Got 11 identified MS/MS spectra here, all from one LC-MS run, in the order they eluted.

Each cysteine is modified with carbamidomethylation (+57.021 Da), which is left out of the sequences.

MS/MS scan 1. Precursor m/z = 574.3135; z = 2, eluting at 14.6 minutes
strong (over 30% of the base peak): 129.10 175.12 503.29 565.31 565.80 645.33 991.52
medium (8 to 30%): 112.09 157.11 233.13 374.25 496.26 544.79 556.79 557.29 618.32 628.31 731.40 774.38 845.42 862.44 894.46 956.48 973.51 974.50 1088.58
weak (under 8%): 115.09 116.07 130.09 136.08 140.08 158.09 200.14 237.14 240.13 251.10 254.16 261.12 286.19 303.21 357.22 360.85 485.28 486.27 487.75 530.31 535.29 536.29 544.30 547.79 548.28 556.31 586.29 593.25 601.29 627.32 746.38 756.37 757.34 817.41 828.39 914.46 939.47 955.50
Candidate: RPYIDEAKR [high]
Identified fragments: 175.12: y1 +R; 303.21: y2 +K; 374.25: y3 +A; 503.29: y4 +E; 618.32: y5 +D; 731.40: y6 +I; 894.46: y7 +Y; 991.52: y8 +P; 496.26: y8++; 254.16: b2 +RP; 530.31: b4 +YI; 645.33: b5 +D; 774.38: b6 +E; 845.42: b7 +A; 973.51: b8 +K; 157.11: y1-H2O; 158.09: y1-NH3; 286.19: y2-NH3; 357.22: y3-NH3; 485.28: y4-H2O; 486.27: y4-NH3; 601.29: y5-NH3; 974.50: y8-NH3; 487.75: y8-NH3++; 237.14: b2-NH3; 627.32: b5-H2O; 628.31: b5-NH3; 756.37: b6-H2O; 828.39: b7-NH3; 955.50: b8-H2O; 956.48: b8-NH3; 746.38: a6; 565.31: prec-H2O++; 565.80: prec-NH3++; 200.14: internal AK; 233.13: internal PY-CO; 261.12: internal PY; 112.09: immonium R-NH3; 136.08: immonium Y

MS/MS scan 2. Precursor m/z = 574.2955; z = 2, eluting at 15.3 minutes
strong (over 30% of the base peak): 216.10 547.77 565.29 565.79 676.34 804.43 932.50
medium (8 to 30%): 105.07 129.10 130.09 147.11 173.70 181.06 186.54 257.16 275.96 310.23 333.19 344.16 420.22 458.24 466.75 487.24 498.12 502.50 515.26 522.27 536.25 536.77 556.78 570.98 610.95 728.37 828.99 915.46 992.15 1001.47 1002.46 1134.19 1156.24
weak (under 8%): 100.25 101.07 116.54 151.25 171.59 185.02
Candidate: SQQKQQSWK [high]
Identified fragments: 147.11: y1 +K; 333.19: y2 +W; 420.22: y3 +S; 676.34: y5 +QQ; 804.43: y6 +K; 932.50: y7 +Q; 466.75: y7++; 216.10: b2 +SQ; 344.16: b3 +Q; 728.37: b6 +KQQ; 1001.47: b8 +SW; 129.10: y1-H2O; 130.09: y1-NH3; 915.46: y7-NH3; 458.24: y7-NH3++; 522.27: y8-NH3++; 565.29: prec-H2O++; 565.79: prec-NH3++; 257.16: internal QK; 101.07: immonium Q

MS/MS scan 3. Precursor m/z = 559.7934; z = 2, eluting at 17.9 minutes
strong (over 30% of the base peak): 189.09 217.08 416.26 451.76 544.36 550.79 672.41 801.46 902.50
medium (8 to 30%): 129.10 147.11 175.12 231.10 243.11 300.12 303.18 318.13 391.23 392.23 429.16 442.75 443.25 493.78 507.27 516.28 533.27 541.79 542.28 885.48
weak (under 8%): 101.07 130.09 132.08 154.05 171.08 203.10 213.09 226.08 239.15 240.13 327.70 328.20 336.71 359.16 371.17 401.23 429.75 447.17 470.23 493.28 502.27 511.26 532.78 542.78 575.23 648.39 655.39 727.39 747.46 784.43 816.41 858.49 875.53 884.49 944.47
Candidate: SETEQKLQR [high]
Identified fragments: 175.12: y1 +R; 303.18: y2 +Q; 416.26: y3 +L; 544.36: y4 +K; 672.41: y5 +Q; 336.71: y5++; 801.46: y6 +E; 401.23: y6++; 902.50: y7 +T; 451.76: y7++; 516.28: y8++ +E; 217.08: b2 +SE; 318.13: b3 +T; 447.17: b4 +E; 575.23: b5 +Q; 816.41: b7 +KL; 944.47: b8 +Q; 655.39: y5-NH3; 328.20: y5-NH3++; 784.43: y6-NH3; 392.23: y6-H2O++; 884.49: y7-H2O; 885.48: y7-NH3; 442.75: y7-H2O++; 443.25: y7-NH3++; 507.27: y8-H2O++; 300.12: b3-H2O; 429.16: b4-H2O; 189.09: a2; 550.79: prec-H2O++; 203.10: internal ET-CO; 213.09: internal ET-H2O; 231.10: internal ET; 359.16: internal TEQ; 101.07: immonium Q

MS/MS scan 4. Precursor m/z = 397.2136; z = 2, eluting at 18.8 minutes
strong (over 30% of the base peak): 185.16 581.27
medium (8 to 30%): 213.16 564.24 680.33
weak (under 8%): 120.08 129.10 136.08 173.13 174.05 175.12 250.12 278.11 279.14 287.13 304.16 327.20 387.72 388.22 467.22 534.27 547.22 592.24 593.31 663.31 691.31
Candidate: LVNYER [high]
Identified fragments: 175.12: y1 +R; 304.16: y2 +E; 467.22: y3 +Y; 581.27: y4 +N; 680.33: y5 +V; 213.16: b2 +LV; 327.20: b3 +N; 287.13: y2-NH3; 564.24: y4-NH3; 663.31: y5-NH3; 185.16: a2; 250.12: internal NY-CO; 278.11: internal NY; 136.08: immonium Y

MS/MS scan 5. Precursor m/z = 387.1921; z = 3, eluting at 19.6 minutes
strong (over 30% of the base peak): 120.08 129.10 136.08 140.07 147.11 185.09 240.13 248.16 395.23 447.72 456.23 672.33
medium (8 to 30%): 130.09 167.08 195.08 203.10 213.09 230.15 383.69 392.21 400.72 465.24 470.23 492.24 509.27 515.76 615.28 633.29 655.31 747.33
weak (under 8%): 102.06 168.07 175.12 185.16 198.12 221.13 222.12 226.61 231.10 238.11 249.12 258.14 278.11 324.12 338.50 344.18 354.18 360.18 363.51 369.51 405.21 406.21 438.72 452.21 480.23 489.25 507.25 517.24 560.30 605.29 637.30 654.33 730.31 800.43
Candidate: ETEKYNFTK [high]
Identified fragments: 147.11: y1 +K; 248.16: y2 +T; 395.23: y3 +F; 198.12: y3++; 509.27: y4 +N; 672.33: y5 +Y; 800.43: y6 +K; 400.72: y6++; 465.24: y7++ +E; 515.76: y8++ +T; 344.18: y8+++; 231.10: b2 +ET; 129.10: y1-H2O; 130.09: y1-NH3; 230.15: y2-H2O; 492.24: y4-NH3; 654.33: y5-H2O; 655.31: y5-NH3; 392.21: y6-NH3++; 456.23: y7-H2O++; 507.25: y8-NH3++; 213.09: b2-H2O; 470.23: b4-H2O; 633.29: b5-H2O; 747.33: b6-H2O; 102.06: a1; 203.10: a2; 221.13: internal FT-CO; 240.13: internal EK-H2O; 249.12: internal FT; 258.14: internal EK; 278.11: internal YN; 406.21: internal KYN; 120.08: immonium F; 136.08: immonium Y

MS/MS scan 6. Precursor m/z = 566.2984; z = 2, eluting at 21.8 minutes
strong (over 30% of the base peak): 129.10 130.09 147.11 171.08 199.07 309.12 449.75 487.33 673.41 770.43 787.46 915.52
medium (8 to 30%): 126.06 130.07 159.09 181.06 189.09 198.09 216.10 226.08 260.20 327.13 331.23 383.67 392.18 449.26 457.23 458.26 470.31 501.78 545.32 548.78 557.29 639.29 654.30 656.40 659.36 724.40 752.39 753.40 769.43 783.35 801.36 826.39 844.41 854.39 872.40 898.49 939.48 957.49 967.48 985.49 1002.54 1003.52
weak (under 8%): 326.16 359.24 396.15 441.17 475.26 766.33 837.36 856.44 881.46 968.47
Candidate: ESQNWRALK [high]
Identified fragments: 147.11: y1 +K; 260.20: y2 +L; 331.23: y3 +A; 487.33: y4 +R; 673.41: y5 +W; 787.46: y6 +N; 915.52: y7 +Q; 458.26: y7++; 1002.54: y8 +S; 501.78: y8++; 801.36: b6; 872.40: b7 +A; 985.49: b8 +L; 129.10: y1-H2O; 130.09: y1-NH3; 470.31: y4-NH3; 770.43: y6-NH3; 898.49: y7-NH3; 449.75: y7-NH3++; 199.07: b2-H2O; 327.13: b3-H2O; 441.17: b4-H2O; 783.35: b6-H2O; 392.18: b6-H2O++; 854.39: b7-H2O; 189.09: a2; 844.41: a7; 957.49: a8; 557.29: prec-H2O++; 198.09: internal SQ-H2O; 216.10: internal SQ; 457.23: internal NWR; 159.09: immonium W

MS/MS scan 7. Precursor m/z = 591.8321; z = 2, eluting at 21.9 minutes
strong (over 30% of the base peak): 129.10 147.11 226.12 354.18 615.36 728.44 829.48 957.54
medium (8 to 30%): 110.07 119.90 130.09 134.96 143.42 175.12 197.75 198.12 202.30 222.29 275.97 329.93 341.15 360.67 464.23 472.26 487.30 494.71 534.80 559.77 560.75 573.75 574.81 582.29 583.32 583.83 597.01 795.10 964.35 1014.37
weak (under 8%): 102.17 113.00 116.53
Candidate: PQQTIQPRSK [high]
Identified fragments: 147.11: y1 +K; 487.30: y4 +PRS; 615.36: y5 +Q; 728.44: y6 +I; 829.48: y7 +T; 957.54: y8 +Q; 226.12: b2 +PQ; 354.18: b3 +Q; 129.10: y1-H2O; 130.09: y1-NH3; 534.80: y9-NH3++; 198.12: a2; 583.32: prec-NH3++; 583.83: prec-NH3++ 13C

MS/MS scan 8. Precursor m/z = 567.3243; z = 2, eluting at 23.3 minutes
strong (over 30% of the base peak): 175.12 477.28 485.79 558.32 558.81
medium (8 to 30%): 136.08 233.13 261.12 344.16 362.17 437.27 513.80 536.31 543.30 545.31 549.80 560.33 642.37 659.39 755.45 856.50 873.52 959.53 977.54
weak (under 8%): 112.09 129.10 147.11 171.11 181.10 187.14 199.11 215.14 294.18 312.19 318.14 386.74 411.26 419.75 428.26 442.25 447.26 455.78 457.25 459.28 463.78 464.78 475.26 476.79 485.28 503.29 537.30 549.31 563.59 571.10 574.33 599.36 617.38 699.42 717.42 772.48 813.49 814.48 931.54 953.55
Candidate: YPTIVTQRR [high]
Identified fragments: 175.12: y1 +R; 459.28: y3 +QR; 560.33: y4 +T; 659.39: y5 +V; 772.48: y6 +I; 386.74: y6++; 873.52: y7 +T; 437.27: y7++; 485.79: y8++ +P; 261.12: b2 +YP; 362.17: b3 +T; 475.26: b4 +I; 574.33: b5 +V; 959.53: b8 +TQR; 442.25: y3-NH3; 543.30: y4-NH3; 642.37: y5-NH3; 755.45: y6-NH3; 856.50: y7-NH3; 428.26: y7-H2O++; 953.55: y8-NH3; 476.79: y8-H2O++; 477.28: y8-NH3++; 344.16: b3-H2O; 457.25: b4-H2O; 233.13: a2; 447.26: a4; 931.54: a8; 558.32: prec-H2O++; 558.81: prec-NH3++; 171.11: internal PT-CO; 181.10: internal PT-H2O; 187.14: internal TI-CO; 199.11: internal PT; 215.14: internal TI; 294.18: internal PTI-H2O; 312.19: internal PTI; 411.26: internal PTIV; 485.28: internal VTQR; 112.09: immonium R-NH3; 136.08: immonium Y

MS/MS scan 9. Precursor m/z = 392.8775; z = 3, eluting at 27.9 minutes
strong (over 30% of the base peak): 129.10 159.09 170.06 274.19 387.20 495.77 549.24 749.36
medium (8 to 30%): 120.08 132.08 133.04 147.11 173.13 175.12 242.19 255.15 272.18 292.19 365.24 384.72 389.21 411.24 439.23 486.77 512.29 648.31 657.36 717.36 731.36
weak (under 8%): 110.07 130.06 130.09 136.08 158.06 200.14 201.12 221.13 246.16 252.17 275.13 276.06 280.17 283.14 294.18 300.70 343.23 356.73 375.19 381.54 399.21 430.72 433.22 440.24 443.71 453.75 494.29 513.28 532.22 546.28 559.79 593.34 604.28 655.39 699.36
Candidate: WLKTVCDVR [high]
Identified fragments: 175.12: y1 +R; 274.19: y2 +V; 389.21: y3 +D; 549.24: y4 +C; 275.13: y4++; 648.31: y5 +V; 749.36: y6 +T; 375.19: y6++; 439.23: y7++ +K; 495.77: y8++ +L; 532.22: y4-NH3; 430.72: y7-NH3++; 486.77: y8-H2O++; 411.24: b3-NH3; 512.29: b4-NH3; 443.71: b7-NH3++; 272.18: a2; 387.20: prec-NH3+++; 173.13: internal TV-CO; 201.12: internal TV; 242.19: internal LK; 276.06: internal CD; 343.23: internal LKT; 133.04: immonium C(cam); 159.09: immonium W

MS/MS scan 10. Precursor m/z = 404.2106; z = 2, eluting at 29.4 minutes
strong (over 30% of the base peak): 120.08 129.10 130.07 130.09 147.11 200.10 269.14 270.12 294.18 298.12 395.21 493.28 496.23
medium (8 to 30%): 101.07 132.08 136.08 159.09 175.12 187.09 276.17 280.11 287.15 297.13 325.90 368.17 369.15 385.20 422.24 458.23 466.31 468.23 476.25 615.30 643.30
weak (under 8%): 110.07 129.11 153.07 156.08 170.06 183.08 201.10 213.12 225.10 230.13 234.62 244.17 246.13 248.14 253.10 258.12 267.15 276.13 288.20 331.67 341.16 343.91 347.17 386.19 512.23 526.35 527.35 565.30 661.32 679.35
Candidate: QWAQFK [high]
Identified fragments: 147.11: y1 +K; 294.18: y2 +F; 422.24: y3 +Q; 493.28: y4 +A; 679.35: y5 +W; 386.19: b3 +QWA; 661.32: b5 +QF; 129.10: y1-H2O; 130.09: y1-NH3; 276.17: y2-H2O; 476.25: y4-NH3; 331.67: y5-NH3++; 297.13: b2-H2O; 298.12: b2-NH3; 368.17: b3-H2O; 369.15: b3-NH3; 496.23: b4-H2O; 643.30: b5-H2O; 101.07: a1; 287.15: a2; 395.21: prec-H2O++; 200.10: internal AQ; 230.13: internal WA-CO; 248.14: internal QF-CO; 258.12: internal WA; 276.13: internal QF; 347.17: internal AQF; 120.08: immonium F; 159.09: immonium W

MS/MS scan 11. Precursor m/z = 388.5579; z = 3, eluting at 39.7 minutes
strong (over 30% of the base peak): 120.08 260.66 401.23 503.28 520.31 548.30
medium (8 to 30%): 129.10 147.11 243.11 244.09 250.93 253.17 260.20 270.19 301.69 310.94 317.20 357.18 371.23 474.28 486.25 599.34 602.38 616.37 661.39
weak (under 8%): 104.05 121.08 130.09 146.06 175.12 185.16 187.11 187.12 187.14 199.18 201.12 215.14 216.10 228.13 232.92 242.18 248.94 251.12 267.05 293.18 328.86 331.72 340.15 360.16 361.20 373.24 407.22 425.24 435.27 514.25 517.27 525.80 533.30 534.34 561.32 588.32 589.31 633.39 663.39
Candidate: LRMFLNELK [high]
Identified fragments: 147.11: y1 +K; 260.20: y2 +L; 503.28: y4 +NE; 616.37: y5 +L; 525.80: y8++ +RMF; 270.19: b2 +LR; 401.23: b3 +M; 201.12: b3++; 548.30: b4 +F; 661.39: b5 +L; 129.10: y1-H2O; 130.09: y1-NH3; 242.18: y2-H2O; 371.23: y3-H2O; 486.25: y4-NH3; 599.34: y5-NH3; 517.27: y8-NH3++; 253.17: b2-NH3; 373.24: a3; 520.31: a4; 633.39: a5; 216.10: internal NE-CO; 228.13: internal LN; 244.09: internal NE; 357.18: internal LNE; 104.05: immonium M; 120.08: immonium F; 121.08: immonium F 13C

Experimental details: Recorded for this sample: run type: standard. Precursor fragmentation: HCD. No biological sample was used; the peptides were synthesised.